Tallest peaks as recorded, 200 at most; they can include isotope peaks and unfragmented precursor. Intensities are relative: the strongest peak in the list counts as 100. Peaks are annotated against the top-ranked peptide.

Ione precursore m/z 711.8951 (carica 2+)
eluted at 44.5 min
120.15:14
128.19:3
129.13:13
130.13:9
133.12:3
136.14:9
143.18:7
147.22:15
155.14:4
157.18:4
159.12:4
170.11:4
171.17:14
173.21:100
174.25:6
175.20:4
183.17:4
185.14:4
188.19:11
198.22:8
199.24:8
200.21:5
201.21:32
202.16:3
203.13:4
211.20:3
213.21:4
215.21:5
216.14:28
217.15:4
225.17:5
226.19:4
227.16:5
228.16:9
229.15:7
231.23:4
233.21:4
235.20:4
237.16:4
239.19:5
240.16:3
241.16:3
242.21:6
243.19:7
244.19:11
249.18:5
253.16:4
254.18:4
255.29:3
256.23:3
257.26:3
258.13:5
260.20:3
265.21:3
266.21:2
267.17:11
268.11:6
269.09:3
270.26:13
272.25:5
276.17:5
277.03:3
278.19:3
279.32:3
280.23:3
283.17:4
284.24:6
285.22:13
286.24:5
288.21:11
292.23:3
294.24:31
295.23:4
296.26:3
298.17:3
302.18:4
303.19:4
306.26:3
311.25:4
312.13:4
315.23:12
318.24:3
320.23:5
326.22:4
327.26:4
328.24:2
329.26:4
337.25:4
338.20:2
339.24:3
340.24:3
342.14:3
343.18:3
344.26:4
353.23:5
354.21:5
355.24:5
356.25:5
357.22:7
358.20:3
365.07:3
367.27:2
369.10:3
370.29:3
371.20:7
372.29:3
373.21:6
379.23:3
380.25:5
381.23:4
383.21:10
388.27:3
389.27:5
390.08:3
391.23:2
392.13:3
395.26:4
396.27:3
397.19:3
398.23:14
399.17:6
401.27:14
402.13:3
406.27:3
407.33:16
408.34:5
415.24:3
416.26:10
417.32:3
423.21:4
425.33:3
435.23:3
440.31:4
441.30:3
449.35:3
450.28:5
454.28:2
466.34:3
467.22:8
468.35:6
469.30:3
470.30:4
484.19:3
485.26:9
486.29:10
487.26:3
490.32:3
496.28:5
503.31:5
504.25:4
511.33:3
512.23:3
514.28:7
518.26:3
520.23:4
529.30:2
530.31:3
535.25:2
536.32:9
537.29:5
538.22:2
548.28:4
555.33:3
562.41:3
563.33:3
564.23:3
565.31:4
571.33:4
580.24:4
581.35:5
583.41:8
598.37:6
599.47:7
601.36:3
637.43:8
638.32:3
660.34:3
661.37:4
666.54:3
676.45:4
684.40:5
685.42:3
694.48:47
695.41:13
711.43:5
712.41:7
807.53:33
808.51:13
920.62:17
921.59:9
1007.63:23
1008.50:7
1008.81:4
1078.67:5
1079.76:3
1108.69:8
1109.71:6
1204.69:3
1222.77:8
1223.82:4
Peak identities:
m/z 147.22: y1 +K
m/z 294.24: y2 +F
m/z 407.33: y3 +I
m/z 536.32: y4 +E
m/z 637.43: y5 +T
m/z 694.48: y6 +G
m/z 807.53: y7 +I
m/z 920.62: y8 +L
m/z 1007.63: y9 +S
m/z 1108.69: y10 +T
m/z 1222.77: y11 +N
m/z 201.21: b2 +SL
m/z 315.23: b3 +N
m/z 416.26: b4 +T
m/z 503.31: b5 +S
m/z 129.13: y1-H2O
m/z 676.45: y6-H2O
m/z 1204.69: y11-H2O
m/z 183.17: b2-H2O
m/z 298.17: b3-NH3
m/z 398.23: b4-H2O
m/z 485.26: b5-H2O
m/z 486.29: b5-NH3
m/z 598.37: b6-H2O
m/z 173.21: a2
m/z 388.27: a4
m/z 120.15: Imm-F
m/z 408.34: y3 M+1
m/z 417.32: b4 M+1
m/z 487.26: b5-NH3 M+1
m/z 638.32: y5 M+1
m/z 695.41: y6 M+1
m/z 808.51: y7 M+1
m/z 921.59: y8 M+1
m/z 1008.50: y9 M+1
m/z 1109.71: y10 M+1
m/z 1223.82: y11 M+1
Sequence: SLNTSLIGTEIFK
Match probability: 99%
Not ruled out: none close
Modified residues: none | Chemical formula: C64H107N15O21 | Intensity explained: 40% | Bonds covered: 11 of 12 | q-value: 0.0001 | From protein: Microsomal glutathione S-transferase 1 (410837, A0A7M7R8B9) | Protein positions: 2-14 | Observed mass: 1421.776 Da

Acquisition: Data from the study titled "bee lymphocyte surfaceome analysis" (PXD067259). Sample origin: Apis mellifera. Recorded for this sample: material: hemocytes; extract: cell-surface tryptic shaving peptides. Protease used: trypsin. Mass spectrometer: Orbitrap Exploris 240. Fragmentation method: HCD. Fragment masses are of low resolution, good to about 0.5 m/z.